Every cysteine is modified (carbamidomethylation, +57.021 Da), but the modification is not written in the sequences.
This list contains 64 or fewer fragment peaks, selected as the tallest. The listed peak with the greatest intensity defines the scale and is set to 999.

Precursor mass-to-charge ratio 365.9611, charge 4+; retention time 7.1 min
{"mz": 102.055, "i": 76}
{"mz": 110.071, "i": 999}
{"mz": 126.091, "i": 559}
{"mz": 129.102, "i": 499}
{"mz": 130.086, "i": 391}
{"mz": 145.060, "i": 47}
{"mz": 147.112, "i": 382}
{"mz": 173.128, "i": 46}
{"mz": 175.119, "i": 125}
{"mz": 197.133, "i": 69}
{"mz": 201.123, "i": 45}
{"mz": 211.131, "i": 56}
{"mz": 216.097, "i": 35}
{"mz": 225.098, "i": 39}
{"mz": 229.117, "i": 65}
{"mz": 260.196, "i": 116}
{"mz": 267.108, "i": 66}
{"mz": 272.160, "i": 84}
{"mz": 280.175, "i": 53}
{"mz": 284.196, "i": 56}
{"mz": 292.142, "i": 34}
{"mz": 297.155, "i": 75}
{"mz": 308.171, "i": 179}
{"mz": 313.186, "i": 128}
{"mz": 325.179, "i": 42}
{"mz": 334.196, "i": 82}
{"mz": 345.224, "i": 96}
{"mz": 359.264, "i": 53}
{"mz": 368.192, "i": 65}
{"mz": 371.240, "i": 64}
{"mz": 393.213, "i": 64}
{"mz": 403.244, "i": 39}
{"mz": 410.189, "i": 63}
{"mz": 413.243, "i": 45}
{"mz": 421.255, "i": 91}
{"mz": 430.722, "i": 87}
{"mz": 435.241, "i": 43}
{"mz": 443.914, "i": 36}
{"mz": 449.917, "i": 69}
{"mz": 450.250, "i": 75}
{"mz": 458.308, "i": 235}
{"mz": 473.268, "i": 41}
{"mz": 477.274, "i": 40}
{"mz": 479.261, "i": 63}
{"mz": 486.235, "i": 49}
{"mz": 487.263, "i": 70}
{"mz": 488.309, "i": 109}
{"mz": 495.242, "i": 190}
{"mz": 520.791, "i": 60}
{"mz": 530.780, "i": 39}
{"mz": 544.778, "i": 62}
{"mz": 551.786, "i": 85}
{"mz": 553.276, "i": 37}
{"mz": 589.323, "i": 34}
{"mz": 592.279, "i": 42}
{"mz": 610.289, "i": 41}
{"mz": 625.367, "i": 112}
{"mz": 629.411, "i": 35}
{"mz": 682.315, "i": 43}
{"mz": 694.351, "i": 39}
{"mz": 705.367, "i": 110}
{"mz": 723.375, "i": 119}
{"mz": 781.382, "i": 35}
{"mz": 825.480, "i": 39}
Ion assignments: imm(E) = 102.06, imm(H) = 110.07, imm(K(ac)-NH3) = 126.09, y1-H2O = 129.10, y1-NH3 = 130.09, int. SG = 145.06, y1 = 147.11, int. SL-CO = 173.13, int. SL = 201.12, b3 2+ = 211.13, int. SGA = 216.10, int. HS = 225.10, int. EV = 229.12, y2 = 260.20, int. HE = 267.11, int. ASL = 272.16, int. K(+42.01)H-CO = 280.18, b2 = 284.20, int. K(+42.01)H = 308.17, y5 2+ = 313.19, b9 3+ = 325.18, y3 = 359.26, b10 3+ = 368.19, y11 3+ = 393.21, b3-H2O = 403.24, y7 2+ = 413.24, b3 = 421.26, y12 3+ = 449.92, y12 3+ 13C = 450.25, y9 2+ = 477.27, int. LHEV = 479.26, b9 2+ = 487.26, y4 = 488.31, y10 2+ = 520.79, b10 2+ = 551.79, y11 2+ = 589.32, y5 = 625.37, b7-H2O = 705.37, b7 = 723.38, y7 = 825.48
Suggested sequence: LK(+42.01)HSGASLHEVIK
Reliability: high, 99%
Mods: acetylation on K2 | Elemental formula: C65H109N19O19 | Precursor error: +0.4 ppm | Matched intensity: 76% | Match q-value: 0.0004 | Observed mass: 1459.815 Da

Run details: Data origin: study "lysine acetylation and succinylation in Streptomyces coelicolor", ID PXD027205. The origin of the sample is Streptomyces coelicolor. Recorded for this sample: strain: M145; material: mycelium cells; medium: TSB with 50 mM glucose; time: log phase, 2 days. enzyme=trypsin. Peptides were fragmented with HCD and the spectra were recorded on Q Exactive HF-X.